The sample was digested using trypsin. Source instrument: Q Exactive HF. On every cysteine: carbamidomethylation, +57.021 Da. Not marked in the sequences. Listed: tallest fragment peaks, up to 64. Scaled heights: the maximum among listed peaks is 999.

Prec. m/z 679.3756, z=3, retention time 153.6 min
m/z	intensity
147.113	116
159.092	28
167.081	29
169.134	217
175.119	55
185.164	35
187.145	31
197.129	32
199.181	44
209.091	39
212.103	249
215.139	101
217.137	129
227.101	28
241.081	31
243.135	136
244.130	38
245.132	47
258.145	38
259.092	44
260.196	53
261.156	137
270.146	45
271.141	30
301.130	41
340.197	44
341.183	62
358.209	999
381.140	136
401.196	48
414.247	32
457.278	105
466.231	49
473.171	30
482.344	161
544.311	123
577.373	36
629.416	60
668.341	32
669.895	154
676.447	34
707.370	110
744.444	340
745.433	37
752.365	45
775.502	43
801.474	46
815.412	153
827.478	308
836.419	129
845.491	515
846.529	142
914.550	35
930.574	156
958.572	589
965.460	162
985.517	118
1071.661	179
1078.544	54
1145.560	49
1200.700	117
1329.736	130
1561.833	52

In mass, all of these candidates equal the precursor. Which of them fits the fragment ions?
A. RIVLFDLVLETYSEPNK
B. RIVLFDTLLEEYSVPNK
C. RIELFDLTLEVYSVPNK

B: RIVLFDTLLEEYSVPNK. Matched fragment ions of the b and y series: 7 for A, 17 for B and 7 for C.

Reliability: firm, 99%
Labelled peaks:
147.113 y1
261.156 y2
358.209 y3
457.278 y4
544.311 y5
707.370 y6
836.419 y7
965.460 y8
1078.544 y9
482.344 b4
629.416 b5
744.444 b6
845.491 b7
958.572 b8
1071.661 b9
1200.700 b10
1329.736 b11
244.130 y2-NH3
340.197 y3-H2O
341.183 y3-NH3
827.478 b7-H2O
414.247 b7-H2O^2+
1561.833 b13-H2O
930.574 a8
169.134 int(VP-CO)
187.145 int(TL-CO)
197.129 int(VP)
212.103 int(PN)
215.139 int(TL)
241.081 int(EE-H2O)
243.135 int(LE)
259.092 int(EE)